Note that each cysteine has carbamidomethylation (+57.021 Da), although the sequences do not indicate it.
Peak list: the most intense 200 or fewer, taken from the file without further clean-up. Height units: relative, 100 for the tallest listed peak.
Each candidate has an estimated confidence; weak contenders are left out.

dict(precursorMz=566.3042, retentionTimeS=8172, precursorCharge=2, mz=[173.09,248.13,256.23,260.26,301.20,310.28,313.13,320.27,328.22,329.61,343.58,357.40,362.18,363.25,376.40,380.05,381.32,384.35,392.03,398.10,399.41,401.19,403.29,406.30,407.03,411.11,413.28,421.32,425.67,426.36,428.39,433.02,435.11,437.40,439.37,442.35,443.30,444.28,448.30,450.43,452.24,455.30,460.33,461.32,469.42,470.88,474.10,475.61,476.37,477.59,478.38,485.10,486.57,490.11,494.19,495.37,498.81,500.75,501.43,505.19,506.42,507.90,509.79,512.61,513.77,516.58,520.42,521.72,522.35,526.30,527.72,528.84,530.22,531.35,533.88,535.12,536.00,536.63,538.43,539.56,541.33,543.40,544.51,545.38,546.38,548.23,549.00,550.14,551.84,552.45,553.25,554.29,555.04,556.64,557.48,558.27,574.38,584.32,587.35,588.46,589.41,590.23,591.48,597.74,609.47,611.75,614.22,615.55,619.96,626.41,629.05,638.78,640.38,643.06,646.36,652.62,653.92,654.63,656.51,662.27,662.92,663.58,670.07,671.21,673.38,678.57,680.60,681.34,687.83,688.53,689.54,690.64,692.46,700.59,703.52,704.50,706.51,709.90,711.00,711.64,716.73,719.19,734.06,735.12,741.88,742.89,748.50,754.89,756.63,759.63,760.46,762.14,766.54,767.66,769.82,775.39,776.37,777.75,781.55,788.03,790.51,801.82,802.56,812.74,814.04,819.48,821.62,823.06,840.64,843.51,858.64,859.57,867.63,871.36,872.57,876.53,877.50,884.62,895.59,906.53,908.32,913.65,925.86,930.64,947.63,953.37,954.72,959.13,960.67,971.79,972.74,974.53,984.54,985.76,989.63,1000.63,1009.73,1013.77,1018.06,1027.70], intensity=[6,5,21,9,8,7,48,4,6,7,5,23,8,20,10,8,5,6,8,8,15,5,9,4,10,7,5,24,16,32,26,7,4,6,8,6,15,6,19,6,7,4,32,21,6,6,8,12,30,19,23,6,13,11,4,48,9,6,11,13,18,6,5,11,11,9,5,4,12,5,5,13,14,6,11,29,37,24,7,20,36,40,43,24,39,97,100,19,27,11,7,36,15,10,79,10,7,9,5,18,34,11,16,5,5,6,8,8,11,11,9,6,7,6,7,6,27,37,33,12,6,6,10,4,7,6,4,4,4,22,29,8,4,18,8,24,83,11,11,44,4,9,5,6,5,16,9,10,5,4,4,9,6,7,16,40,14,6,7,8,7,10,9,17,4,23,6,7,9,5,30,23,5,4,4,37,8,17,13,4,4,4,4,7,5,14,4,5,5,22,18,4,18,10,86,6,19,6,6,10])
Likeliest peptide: (carb)-GFDLLDAPIK
How sure: 40%
Runners-up: none
Precursor neutral mass: 1130.594 Da
Marked peaks:
260.26,y2
357.40,y3
428.39,y4
543.40,y5
656.51,y6
884.62,y8
516.58,y9^2+
248.13,b2
363.25,b3
476.37,b4
589.41,b5
704.50,b6
775.39,b7
448.30,a4
557.48,prec-18^2+
590.23,b5 iso1
776.37,b7 iso1

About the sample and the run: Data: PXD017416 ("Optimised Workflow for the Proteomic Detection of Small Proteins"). Sample origin: Bacillus subtilis subsp. subtilis str. 168. Sample conditions: strain: 168 trp+; material: cells; extract: Lys-C digest; method: LTQ Orbitrap Elite, CID. Tandem mass spectra were obtained by CID. Fragment masses are of low resolution, good to about 0.5 m/z.